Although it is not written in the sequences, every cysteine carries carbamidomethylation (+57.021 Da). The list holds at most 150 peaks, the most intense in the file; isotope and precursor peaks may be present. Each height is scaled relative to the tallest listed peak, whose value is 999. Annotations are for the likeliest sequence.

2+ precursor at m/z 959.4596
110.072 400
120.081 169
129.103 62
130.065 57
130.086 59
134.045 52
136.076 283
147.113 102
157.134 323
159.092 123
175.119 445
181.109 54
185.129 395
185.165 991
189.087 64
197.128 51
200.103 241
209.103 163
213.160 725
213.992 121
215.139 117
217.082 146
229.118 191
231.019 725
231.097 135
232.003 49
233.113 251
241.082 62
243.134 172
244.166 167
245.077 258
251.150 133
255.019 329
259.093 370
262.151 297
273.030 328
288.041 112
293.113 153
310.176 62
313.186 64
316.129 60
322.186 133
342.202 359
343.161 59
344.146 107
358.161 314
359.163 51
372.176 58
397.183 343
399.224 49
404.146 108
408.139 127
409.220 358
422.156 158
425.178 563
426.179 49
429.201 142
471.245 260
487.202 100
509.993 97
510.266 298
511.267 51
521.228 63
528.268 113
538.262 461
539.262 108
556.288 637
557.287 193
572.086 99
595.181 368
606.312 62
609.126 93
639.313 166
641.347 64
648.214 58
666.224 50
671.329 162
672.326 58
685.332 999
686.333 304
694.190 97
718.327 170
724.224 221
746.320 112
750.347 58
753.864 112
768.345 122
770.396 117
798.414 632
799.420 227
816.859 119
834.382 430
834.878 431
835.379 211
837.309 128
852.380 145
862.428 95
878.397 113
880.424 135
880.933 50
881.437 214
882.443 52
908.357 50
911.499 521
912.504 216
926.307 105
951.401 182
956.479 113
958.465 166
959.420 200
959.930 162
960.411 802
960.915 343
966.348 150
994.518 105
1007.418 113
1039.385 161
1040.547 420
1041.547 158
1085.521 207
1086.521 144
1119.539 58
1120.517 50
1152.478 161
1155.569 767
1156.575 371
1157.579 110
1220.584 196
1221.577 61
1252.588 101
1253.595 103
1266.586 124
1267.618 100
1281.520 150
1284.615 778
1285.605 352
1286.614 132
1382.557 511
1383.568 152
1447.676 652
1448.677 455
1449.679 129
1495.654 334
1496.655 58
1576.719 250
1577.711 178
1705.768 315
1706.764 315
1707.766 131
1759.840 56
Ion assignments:
175.119	y1
262.151	y2
409.220	y3
556.288	y4
685.332	y5
798.414	y6
911.499	y7
1040.547	y8
1155.569	y9
1284.615	y10
1447.676	y11
1576.719	y12
1705.768	y13
213.160	b2
342.202	b3
471.245	b4
1007.418	b8
185.165	a2
215.139	int. EL-28
217.082	int. ED-28
229.118	int. VE
231.097	int. EE-28
241.082	int. EE-18
243.134	int. EL
245.077	int. ED
259.093	int. EE
293.113	int. EY
358.161	int. VEE
404.146	int. EEY-18
408.139	int. YED
422.156	int. EEY
487.202	int. EDEL
521.228	int. VEEY
120.081	imm F
136.076	imm Y
359.163	int. VEE isotope
557.287	y4 isotope
686.333	y5 isotope
799.420	y6 isotope
912.504	y7 isotope
1041.547	y8 isotope
1156.575	y9 isotope
1157.579	y9 2nd isotope
1448.677	y11 isotope
1449.679	y11 2nd isotope
1577.711	y12 isotope
1706.764	y13 isotope
1707.766	y13 2nd isotope
Best match: IVEEYEDELIEFFSR
Probability correct: 99%
Other possibilities: nothing close
Monoisotopic mass: 1916.9044 Da
Share of listed intensity explained: 47%
Bond coverage: 13 of 14
Order taken from the database: I1-V2

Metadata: This sample is of Homo sapiens origin. The method of fragmentation was HCD.